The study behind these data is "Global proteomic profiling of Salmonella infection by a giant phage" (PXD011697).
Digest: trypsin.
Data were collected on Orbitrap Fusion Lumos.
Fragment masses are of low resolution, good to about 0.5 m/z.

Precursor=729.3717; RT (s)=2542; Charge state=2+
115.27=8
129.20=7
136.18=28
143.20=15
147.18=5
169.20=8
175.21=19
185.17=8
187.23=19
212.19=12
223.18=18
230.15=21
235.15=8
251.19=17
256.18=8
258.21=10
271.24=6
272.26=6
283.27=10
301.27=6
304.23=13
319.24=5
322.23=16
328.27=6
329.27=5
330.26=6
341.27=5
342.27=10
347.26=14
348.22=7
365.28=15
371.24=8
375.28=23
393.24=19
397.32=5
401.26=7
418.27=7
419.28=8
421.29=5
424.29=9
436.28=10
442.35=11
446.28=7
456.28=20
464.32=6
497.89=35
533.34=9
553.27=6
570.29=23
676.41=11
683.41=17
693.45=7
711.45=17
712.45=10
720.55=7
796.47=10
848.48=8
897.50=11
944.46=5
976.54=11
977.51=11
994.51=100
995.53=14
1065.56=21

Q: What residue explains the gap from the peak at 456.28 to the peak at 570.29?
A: The gap is 114.01, which matches asparagine (N), residue mass 114.04.

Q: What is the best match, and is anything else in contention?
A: AASYAPTLINHGDK (confident)

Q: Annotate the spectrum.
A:
ion	m/z
a2	115.27
y1-H2O	129.20
Imm-Y	136.18
b2	143.20
y1	147.18
b3-H2O	212.19
b3	230.15
y3-H2O	301.27
y3	319.24
a4	365.28
b4-H2O	375.28
b4	393.24
a5	436.28
b5-H2O	446.28
y4	456.28
b5	464.32
y9(2+)	497.89
a6 or y10(2+)	533.34
y5-NH3	553.27
y5	570.29
y6	683.41
prec-H2O(2+)	720.55
y7	796.47
y8	897.50
y9-H2O	976.54
y9-NH3	977.51
y9	994.51
y9+i	995.53
y10	1065.56

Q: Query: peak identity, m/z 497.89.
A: Peak m/z 497.89 -> y9(2+): the last 9 residues (PTLINHGDK), charge 2+.